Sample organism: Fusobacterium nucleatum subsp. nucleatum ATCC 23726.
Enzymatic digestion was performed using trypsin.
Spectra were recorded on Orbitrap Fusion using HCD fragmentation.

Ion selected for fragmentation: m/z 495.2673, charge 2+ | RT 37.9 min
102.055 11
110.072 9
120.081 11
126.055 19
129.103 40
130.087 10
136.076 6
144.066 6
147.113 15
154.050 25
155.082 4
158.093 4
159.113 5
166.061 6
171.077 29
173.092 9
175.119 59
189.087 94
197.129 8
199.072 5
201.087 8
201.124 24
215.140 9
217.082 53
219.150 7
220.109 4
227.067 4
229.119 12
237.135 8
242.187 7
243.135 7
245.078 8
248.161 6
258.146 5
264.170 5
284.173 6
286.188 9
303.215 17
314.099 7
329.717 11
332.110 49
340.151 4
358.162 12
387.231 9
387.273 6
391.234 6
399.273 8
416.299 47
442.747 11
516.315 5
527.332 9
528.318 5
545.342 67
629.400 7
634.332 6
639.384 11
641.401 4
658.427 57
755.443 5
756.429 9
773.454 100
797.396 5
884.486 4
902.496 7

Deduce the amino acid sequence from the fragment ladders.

At charge 2+, a precursor m/z of 495.2673 gives a neutral mass of 988.520 Da.

y series read C-terminus first; origin at water plus a proton (19.018):
y1 175.119: +156.101 = R
y2 303.215: +128.096 = K
y3 416.299: +113.084 = L/I
y4 545.342: +129.043 = E
y5 658.427: +113.085 = L/I
y6 773.454: +115.027 = D
y7 902.496: +129.042 = E
Intact peptide (MH+) less the final y ion: 87.03 = S

b ladder (N-terminus first), start = proton (1.007):
b2 217.082: +216.075 = a gap (could be D + T, or E + S, in either order)
b3 332.110: +115.028 = D

SEDLELKR, calculated mass 988.519 Da, is the peptide that was matched. These steps cannot tell L from I.

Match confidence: 99%
Marked peaks: imm E at 102.055; y1-NH3 at 158.093; y1 at 175.119; a2 at 189.087; b2-H2O at 199.072; internal DL-CO at 201.124; internal LE-CO at 215.140; b2 at 217.082; internal ED-H2O at 227.067; internal DL at 229.119; internal LK at 242.187; internal LE at 243.135; internal ED at 245.078; y4-H2O++ at 264.170; y2-NH3 at 286.188; y2 at 303.215; b3-H2O at 314.099; y5++ at 329.717; b3 at 332.110; internal EDL-H2O at 340.151; internal EDL at 358.162; y6++ at 387.231; y3-NH3 at 399.273; y3 at 416.299; y7-H2O++ at 442.747; y4-H2O at 527.332; y4-NH3 at 528.318; y4 at 545.342; y5-NH3 at 641.401; y5 at 658.427; y6-H2O at 755.443; y6-NH3 at 756.429; y6 at 773.454; y7-H2O at 884.486; y7 at 902.496